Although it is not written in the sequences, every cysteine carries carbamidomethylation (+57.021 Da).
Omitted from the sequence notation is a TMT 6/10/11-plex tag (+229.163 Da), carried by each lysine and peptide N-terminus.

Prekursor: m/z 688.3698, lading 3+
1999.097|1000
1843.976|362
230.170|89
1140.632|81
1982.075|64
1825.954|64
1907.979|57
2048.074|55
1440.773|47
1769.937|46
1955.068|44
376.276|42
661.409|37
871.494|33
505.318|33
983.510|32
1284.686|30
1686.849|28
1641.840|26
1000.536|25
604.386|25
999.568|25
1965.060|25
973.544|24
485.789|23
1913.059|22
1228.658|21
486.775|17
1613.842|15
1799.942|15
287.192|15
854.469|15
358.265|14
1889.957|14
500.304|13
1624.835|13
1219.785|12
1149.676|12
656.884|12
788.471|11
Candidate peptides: {"GVNTGGREPNTM[Oxidation]VEK": 0.90}
Mods: oxidation on M12 | Calculated mass: 2062.0883 Da | Error: -0.3 ppm | Share of listed intensity explained: 15% | Cleavages seen: 7 of 14 | Protein's organism: Homo sapiens | Precursor neutral mass: 2062.088 Da | Order taken from the database: V2-N3, T4-R7, P9-M12
Matched peaks: 376.276 is y1, 505.318 is y2, 604.386 is y3, 287.192 is b1, 500.304 is b3, 871.494 is b7, 1000.536 is b8, 788.471 is y5-CH4SO, 999.568 is y7-CH4SO, 1613.842 is y13-CH4SO, 854.469 is b7-NH3, 983.510 is b8-NH3, 358.265 is a2, 230.170 is tag ion

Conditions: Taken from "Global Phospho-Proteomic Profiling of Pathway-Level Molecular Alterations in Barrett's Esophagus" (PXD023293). Sample source (organism): Homo sapiens. Sample details: material: esophageal biopsy; multiplexed: Barrett's esophagus, paired adjacent normal and non-Barrett's control biopsies. The peptides result from digestion with trypsin. Instrument for these spectra: Q Exactive HF-X. Peaks come from MaxQuant's processed lists, in which most multiply charged fragments are given as 1+.